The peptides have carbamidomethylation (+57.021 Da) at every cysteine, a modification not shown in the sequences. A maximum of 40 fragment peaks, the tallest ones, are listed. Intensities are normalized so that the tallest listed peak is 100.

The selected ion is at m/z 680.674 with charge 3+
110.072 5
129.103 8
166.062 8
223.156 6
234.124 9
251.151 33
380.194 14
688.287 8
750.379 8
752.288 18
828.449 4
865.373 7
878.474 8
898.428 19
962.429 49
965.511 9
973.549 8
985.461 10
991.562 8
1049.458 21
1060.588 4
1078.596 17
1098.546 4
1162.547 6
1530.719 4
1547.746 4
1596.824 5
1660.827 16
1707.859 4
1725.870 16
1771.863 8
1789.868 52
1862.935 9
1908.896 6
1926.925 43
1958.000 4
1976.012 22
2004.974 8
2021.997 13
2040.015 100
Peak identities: 752.29 is y6 | 865.37 is y7 | 962.43 is y8 | 1049.46 is y9 | 1162.55 is y10 | 1547.75 is y13 | 1660.83 is y14 | 1789.87 is y15 | 1926.93 is y16 | 251.15 is b2 | 380.19 is b3 | 750.38 is b6 | 878.47 is b7 | 991.56 is b8 | 1078.60 is b9 | 688.29 is y6-CH4SO | 898.43 is y8-CH4SO | 985.46 is y9-CH4SO | 1098.55 is y10-CH4SO | 1530.72 is y13-NH3 | 1596.82 is y14-CH4SO | 1725.87 is y15-CH4SO | 1771.86 is y15-H2O | 1862.94 is y16-CH4SO | 973.55 is b8-H2O | 1060.59 is b9-H2O | 223.16 is a2 | 2040.02 is p | 110.07 is imm. H
Match: LHELQEKLSPLGEEM(ox)RD - 99%
Modifications: oxidation on M15
Calculated mass: 2038.9994 Da
Source protein: Apolipoprotein A-I (APOA1, P02647)
Measured neutral mass: 2039.000 Da
Residues whose order the peaks leave open: Q5-E6, G12-D17

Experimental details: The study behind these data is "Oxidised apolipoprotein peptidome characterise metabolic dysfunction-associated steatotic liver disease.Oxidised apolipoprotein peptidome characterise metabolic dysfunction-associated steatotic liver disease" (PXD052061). The specimen is from Homo sapiens. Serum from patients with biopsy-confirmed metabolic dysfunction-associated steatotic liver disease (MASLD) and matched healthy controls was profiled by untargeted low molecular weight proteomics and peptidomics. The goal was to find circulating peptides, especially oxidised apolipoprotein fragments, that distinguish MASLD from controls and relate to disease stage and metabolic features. Protease: none. What were the spectra measured on? Q Exactive.